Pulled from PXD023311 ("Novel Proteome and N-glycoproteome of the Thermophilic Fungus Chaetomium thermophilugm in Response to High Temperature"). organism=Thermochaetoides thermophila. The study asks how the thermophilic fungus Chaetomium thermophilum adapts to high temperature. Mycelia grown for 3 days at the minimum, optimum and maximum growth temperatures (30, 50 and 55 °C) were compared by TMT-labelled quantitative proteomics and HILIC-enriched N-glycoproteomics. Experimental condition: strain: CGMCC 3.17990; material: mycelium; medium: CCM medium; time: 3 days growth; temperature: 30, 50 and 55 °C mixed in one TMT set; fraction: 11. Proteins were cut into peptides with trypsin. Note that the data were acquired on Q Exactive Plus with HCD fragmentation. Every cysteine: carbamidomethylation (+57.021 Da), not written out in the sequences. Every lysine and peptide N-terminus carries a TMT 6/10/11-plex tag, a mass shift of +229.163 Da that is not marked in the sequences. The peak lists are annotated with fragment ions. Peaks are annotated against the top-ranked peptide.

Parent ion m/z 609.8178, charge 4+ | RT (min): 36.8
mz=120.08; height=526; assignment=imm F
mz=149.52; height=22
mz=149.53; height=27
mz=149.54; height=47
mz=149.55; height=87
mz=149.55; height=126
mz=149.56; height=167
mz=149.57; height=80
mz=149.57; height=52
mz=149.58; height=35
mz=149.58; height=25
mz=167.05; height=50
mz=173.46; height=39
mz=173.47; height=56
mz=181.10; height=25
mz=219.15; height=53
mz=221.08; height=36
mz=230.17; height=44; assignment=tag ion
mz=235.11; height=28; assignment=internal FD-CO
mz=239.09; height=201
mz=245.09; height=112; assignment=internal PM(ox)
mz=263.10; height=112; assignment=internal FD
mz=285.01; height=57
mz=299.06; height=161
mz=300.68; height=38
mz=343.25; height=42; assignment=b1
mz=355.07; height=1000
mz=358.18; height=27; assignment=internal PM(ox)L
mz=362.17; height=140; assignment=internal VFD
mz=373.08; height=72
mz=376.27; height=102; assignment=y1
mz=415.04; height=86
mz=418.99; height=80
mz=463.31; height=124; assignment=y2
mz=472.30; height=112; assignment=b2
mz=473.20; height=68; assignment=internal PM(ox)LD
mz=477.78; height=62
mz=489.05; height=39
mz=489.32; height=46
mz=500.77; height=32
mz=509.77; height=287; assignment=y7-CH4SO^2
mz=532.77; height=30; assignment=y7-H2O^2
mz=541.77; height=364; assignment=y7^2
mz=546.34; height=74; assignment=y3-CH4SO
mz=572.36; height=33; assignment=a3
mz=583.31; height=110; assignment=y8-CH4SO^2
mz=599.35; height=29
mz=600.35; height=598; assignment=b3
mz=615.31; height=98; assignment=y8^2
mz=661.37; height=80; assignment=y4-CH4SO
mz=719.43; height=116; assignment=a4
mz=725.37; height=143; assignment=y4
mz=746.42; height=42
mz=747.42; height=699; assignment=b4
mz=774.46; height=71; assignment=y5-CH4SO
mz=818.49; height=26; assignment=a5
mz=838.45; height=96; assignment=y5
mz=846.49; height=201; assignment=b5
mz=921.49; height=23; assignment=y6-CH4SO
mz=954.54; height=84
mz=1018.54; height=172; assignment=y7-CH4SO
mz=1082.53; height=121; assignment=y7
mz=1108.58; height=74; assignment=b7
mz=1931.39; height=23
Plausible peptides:
* LEQFVFDVFPM(ox)LDM(ox)SK [0.99]
PTMs: oxidation on M11 and oxidation on M14
Chemical formula: C107[13C]8H176N20[15N]2O31S2
Monoisotopic mass: 2435.2522 Da
Error: -4.2 ppm
Cleavages seen: 12 of 15
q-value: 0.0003
Protein match: UDP-N-acetylglucosamine diphosphorylase (CTHT_0058610, G0SCW5)
Taxon: Chaetomium thermophilum
Order not fixed by the main ion series: F6-D7, P10-M11, D13-M14